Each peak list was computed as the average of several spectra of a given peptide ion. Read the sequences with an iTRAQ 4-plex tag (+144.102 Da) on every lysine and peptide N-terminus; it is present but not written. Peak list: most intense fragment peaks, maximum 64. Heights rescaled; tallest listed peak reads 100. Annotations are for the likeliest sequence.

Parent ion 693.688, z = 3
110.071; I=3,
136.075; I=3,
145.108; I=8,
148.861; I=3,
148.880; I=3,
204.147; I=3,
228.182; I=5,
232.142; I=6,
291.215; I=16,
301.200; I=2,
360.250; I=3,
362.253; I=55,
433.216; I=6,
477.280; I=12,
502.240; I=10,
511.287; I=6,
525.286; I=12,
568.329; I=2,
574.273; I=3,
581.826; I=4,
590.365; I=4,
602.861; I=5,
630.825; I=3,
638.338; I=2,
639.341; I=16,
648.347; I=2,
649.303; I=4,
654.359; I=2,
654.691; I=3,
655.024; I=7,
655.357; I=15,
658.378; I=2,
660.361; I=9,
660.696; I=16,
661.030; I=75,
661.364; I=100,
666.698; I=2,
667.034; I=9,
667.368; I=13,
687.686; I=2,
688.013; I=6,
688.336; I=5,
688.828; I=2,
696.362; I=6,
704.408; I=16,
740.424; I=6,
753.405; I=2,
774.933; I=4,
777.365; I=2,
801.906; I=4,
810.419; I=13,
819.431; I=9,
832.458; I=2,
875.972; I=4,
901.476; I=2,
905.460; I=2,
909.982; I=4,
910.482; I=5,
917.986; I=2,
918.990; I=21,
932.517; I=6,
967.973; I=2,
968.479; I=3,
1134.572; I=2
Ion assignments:
661.364	parent-H3PO4+++ isotope
661.030	parent-H3PO4+++
362.253	y2+
639.341	b9-H3PO4++
291.215	y1+
704.408	y5+
810.419	b12-H3PO4++
525.286	b7-H3PO4++
477.280	y3+
502.240	b4-H3PO4+
819.431	y6+
145.108	intact tag
696.362	b10-H3PO4++
433.216	b3+
688.013	parent-NH3+++
232.142	b1+
740.424	y10++
932.517	y7+
688.336	b9++
602.861	y8++
581.826	b8-H3PO4++
774.933	y11-H3PO4++
590.365	y4+
649.303	b5-H3PO4+
574.273	b7++
204.147	a1+
777.365	b6-H3PO4+
688.828	b9++ isotope
658.378	y9-NH3++
687.686	parent-H2O+++
Leading candidate: SSNS[Phospho]FQKLDNIDAK 98%
Modified residues: phosphorylation on S4; Calculated mass: 2078.0411 Da; Matched intensity: 71%; Residues whose order the peaks leave open: S2-N3, F5-Q6

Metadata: Species sampled: Plasmodium falciparum. For these spectra the fragmentation method was HCD.